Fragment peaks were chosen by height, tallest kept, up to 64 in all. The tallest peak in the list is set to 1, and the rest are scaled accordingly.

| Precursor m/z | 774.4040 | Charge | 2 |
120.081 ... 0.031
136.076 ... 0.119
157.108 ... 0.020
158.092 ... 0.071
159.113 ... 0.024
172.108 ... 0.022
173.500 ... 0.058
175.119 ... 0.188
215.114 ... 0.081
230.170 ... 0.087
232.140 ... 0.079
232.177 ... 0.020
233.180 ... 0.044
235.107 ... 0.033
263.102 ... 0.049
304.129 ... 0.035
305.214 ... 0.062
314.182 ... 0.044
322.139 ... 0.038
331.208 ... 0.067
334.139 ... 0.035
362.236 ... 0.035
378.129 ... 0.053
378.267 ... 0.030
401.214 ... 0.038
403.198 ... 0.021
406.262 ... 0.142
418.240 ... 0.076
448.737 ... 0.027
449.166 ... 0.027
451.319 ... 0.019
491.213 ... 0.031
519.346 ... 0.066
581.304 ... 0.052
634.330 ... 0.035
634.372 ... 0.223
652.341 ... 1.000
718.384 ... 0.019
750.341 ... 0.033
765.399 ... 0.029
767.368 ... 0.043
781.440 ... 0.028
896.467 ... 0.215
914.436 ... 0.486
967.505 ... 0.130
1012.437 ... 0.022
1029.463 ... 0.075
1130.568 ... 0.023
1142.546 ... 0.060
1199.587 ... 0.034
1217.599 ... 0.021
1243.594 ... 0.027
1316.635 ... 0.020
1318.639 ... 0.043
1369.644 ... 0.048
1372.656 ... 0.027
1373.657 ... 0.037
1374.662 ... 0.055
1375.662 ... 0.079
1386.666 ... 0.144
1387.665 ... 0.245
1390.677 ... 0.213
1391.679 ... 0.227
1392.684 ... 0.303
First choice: [TMTpro]-TIDFDAYSVGR
Certainty: 99%
Chemical formula: C63[13C]7H107N15[15N]2O22
Monoisotopic mass: 1546.7952 Da
Explained intensity: 68%
Bonds covered: 10 of 10
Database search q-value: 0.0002
Protein match: Dihydropyrimidinase-related protein 1 (Crmp1, A0A8I6A2Y7)
Protein positions: 47-57
Taxon: Rattus norvegicus
Measured neutral mass: 1546.793 Da
Order not shown by the fragments: none
Peaks accounted for: 652.341 [y6] | 914.436 [y8] | 634.372 [b3] | 896.467 [b5] | 175.119 [y1] | 406.262 [b1] | 967.505 [b6] | 136.076 [imm(Y)] | 215.114 [y2-NH3] | 232.140 [y2] | 418.240 [y4] | 1029.463 [y9] | 158.092 [y1-NH3] | 331.208 [y3] | 519.346 [b2] | 305.214 [tag ion] | 1142.546 [y10] | 378.129 [int. DFD] | 581.304 [y5] | 263.102 [int. DF] | 314.182 [y3-NH3] | 767.368 [y7] | 322.139 [int. AYS] | 401.214 [y4-NH3] | 304.129 [int. AYS-H2O] | 334.139 [int. FDA] | 634.330 [y6-H2O] | 1199.587 [b8-H2O] | 750.341 [y7-NH3] | 235.107 [int. AY] | 120.081 [imm(F)] | 491.213 [int. IDFD] | 378.267 [a1] | 765.399 [p-H2O^2] | 781.440 [b4] | 449.166 [int. DFDA] | 1130.568 [b7] | 1012.437 [y9-NH3] | 1217.599 [b8] | 157.108 [y1-H2O]

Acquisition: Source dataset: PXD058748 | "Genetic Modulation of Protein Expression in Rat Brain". The sample material stems from Rattus norvegicus. Sample conditions: material: whole brain. The digestion used trypsin. Note that the data were acquired on Orbitrap Fusion with HCD fragmentation.